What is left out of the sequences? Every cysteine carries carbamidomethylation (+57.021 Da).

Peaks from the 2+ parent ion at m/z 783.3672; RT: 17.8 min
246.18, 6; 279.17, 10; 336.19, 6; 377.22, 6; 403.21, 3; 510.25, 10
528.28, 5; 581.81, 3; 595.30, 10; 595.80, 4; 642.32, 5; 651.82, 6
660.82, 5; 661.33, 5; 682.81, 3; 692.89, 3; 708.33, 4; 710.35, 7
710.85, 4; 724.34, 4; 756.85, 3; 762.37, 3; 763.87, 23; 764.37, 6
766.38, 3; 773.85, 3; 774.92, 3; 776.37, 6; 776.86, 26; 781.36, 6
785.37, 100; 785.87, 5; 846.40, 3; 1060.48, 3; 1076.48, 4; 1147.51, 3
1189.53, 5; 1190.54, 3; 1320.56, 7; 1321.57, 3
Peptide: VSSEGTEKEEIMVQ (confidence 0.90)
Monoisotopic mass: 1564.7291 Da
Backbone bonds with an ion: 5 of 13
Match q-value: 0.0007
Source protein: Ankyrin-2 (ANK2, Q01484)
Residues: 3908-3921
Taxon: Homo sapiens
Precursor neutral mass: 1564.720 Da
Order taken from the database: V1-E4, G5-E10
Annotated peaks: 377.22 = y3; 403.21 = b4; 1076.48 = b10; 1189.53 = b11; 595.30 = b11(2+); 1320.56 = b12; 660.82 = b12(2+); 710.35 = b13(2+); 1190.54 = b11 iso1; 1321.57 = b12 iso1

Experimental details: In terms of species, the sample is from Homo sapiens. Recorded for this sample: material: neural retina; clinical group: healthy (no visual impairment). The enzyme used for digestion was chymotrypsin. Instrument | timsTOF Pro 2. The fragment scans are low resolution (about ±0.5 m/z).